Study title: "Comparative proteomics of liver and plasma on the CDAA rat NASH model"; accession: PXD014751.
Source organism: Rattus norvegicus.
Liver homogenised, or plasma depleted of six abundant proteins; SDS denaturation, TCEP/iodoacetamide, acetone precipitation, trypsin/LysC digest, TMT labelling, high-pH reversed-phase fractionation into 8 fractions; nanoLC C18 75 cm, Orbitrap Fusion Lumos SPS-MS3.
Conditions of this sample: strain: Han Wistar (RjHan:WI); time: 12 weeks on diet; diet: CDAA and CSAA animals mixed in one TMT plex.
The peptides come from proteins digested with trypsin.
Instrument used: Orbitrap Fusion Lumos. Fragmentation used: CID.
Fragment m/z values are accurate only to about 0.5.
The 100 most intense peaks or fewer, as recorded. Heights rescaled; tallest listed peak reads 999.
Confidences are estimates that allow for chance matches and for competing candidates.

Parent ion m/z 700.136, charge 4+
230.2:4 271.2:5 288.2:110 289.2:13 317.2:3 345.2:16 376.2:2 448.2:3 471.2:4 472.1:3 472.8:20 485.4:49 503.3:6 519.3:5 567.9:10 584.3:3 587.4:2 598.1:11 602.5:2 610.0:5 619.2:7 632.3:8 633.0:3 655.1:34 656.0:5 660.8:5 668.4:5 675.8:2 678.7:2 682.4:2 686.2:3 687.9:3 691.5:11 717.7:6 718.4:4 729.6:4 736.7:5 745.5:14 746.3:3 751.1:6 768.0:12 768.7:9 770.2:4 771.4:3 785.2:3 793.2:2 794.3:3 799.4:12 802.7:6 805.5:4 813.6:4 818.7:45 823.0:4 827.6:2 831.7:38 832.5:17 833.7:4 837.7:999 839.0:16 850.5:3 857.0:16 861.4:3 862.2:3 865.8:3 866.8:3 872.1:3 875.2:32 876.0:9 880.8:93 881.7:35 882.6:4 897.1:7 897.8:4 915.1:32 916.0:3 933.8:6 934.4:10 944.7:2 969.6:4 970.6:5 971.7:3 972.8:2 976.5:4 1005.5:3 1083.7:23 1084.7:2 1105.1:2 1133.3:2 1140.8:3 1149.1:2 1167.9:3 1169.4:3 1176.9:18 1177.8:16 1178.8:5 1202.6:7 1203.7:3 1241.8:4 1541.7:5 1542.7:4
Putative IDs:
- [+229.1629]-DGPLK[+229.1629]PQNPEEEK[+229.1629]TGSDLR 99%
Monoisotopic mass: 2796.5226 Da | Matched intensity: 65% | Bond coverage: 5 of 18 | Protein match: Zinc transporter SLC39A7 (Slc39a7, Q6MGB4) | Residues: 297-315 | Precursor neutral mass: 2796.515 Da
Assigned peaks: 837.7 is b17+++, 288.2 is y2, 485.4 is b5++, 818.7 is y18+++, 655.1 is b8++, 915.1 is y14++, 875.2 is b18+++